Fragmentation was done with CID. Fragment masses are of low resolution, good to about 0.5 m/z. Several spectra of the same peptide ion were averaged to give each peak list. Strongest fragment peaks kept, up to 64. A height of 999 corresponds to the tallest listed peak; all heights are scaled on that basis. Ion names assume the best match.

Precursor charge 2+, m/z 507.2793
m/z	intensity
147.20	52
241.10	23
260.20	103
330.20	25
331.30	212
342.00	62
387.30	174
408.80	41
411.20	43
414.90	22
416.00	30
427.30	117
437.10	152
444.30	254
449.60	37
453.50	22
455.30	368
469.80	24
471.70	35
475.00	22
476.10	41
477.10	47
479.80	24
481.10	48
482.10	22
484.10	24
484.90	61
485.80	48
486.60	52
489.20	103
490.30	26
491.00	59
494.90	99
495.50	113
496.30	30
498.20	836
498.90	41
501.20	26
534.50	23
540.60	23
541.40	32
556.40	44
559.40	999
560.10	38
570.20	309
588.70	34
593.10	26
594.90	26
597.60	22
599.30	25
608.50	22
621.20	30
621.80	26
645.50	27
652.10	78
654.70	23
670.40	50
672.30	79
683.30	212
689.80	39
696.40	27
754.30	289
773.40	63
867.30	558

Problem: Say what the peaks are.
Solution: {"147.20": "y1", "241.10": "b2", "260.20": "y2", "331.30": "y3", "342.00": "b3", "387.30": "y7^2+", "427.30": "y4-NH3", "437.10": "b4-H2O", "444.30": "y4", "455.30": "b4", "498.20": "p-H2O^2+", "541.40": "y5-H2O", "559.40": "y5", "570.20": "b5", "683.30": "b6", "754.30": "b7", "773.40": "y7", "867.30": "b8"}

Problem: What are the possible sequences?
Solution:
  Q[-17.0265]ETLDLAIK, near certain

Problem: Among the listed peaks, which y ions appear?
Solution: y1, y2, y3, y4, y5 and y7.